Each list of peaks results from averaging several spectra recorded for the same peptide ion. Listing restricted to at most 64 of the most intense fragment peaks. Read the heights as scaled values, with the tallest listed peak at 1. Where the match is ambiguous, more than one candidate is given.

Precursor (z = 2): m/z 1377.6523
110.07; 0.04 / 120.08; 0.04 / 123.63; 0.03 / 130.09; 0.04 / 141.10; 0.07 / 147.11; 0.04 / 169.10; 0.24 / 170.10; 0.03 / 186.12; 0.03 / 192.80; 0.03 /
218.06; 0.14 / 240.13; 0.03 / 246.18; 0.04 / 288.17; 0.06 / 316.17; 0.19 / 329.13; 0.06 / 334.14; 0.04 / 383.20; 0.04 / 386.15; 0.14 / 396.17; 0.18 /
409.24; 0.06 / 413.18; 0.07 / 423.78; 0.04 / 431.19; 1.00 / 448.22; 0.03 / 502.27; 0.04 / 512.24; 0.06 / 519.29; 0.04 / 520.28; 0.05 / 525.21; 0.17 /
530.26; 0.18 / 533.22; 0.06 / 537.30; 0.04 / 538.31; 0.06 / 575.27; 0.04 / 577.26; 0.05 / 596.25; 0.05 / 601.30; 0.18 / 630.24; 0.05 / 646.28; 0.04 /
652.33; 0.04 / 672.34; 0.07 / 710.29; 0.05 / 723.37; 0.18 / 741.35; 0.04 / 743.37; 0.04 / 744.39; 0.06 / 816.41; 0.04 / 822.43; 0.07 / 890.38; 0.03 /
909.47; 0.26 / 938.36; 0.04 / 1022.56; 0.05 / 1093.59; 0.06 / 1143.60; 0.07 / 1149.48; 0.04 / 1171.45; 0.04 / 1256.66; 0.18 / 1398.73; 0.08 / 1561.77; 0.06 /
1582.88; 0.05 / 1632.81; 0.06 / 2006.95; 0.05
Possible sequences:
  Q[Gln->pyro-Glu]FHEANN[Deamidated]MTDALAALSAAVAAQLPC[Carbamidomethyl]R - 70%
  Q[Gln->pyro-Glu]FHEAN[Deamidated]NMTDALAALSAAVAAQLPC[Carbamidomethyl]R - 20%
Species: Escherichia coli
Annotation for the leading candidate:
1256.66	y12
396.17	b3
525.21	b4
1398.73	y14
1143.60	y11
744.39	y6
1582.88	y16
710.29	b6
596.25	b5
110.07	imm. H
938.36	b8-H2O
120.08	imm. F

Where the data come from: Species: Escherichia coli. The method of fragmentation was HCD.